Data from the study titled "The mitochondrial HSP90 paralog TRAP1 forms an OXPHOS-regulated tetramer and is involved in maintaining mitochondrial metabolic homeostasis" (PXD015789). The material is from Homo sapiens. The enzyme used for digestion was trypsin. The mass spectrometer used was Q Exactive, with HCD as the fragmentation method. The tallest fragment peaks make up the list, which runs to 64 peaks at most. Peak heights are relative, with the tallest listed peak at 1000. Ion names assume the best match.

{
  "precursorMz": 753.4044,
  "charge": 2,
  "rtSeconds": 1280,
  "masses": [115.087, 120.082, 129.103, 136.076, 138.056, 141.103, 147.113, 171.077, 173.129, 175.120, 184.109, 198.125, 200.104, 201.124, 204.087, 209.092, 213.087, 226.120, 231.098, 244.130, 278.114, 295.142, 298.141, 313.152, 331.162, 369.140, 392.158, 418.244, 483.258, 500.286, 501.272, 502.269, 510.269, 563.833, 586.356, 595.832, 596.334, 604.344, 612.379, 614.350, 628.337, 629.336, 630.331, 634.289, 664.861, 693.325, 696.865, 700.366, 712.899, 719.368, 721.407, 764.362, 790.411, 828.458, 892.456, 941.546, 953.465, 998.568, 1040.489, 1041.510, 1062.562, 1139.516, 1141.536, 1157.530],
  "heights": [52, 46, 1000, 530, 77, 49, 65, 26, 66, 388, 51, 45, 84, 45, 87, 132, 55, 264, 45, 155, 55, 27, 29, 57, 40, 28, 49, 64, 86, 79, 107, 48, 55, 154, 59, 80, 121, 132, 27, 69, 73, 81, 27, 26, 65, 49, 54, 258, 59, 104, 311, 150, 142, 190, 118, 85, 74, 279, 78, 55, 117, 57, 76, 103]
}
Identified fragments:
173.129: a(2)
175.120: y(1)
201.124: b(2)
298.141: b(3)-H2O
313.152: int SDK-H2O
331.162: int SDK
483.258: b(5)-H2O
500.286: y(4)-CH4SO
501.272: b(5)
563.833: y(10)-CH4SO++
586.356: a(6)
595.832: y(10)++
596.334: b(6)-H2O
614.350: b(6)
664.861: y(12)-CH4SO++
693.325: y(5)
696.865: y(12)++
700.366: y(6)-CH4SO
721.407: p-CH4SO++
764.362: y(6)
828.458: y(7)-CH4SO
892.456: y(7)
941.546: y(8)-CH4SO
998.568: y(9)-CH4SO
1062.562: y(9)
First choice: LSDKGLKAELM[Oxidation]ER, 99%
Modifications: oxidation on M11; Monoisotopic mass: 1504.7919 Da; Explained intensity: 42%; Bonds covered: 9 of 12; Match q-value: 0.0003; Protein: Heterogeneous nuclear ribonucleoprotein U (HNRNPU, Q00839); Protein positions: 25-37; Organism: Homo sapiens; Neutral mass: 1504.794 Da; Residues the ladder does not order: E9-E12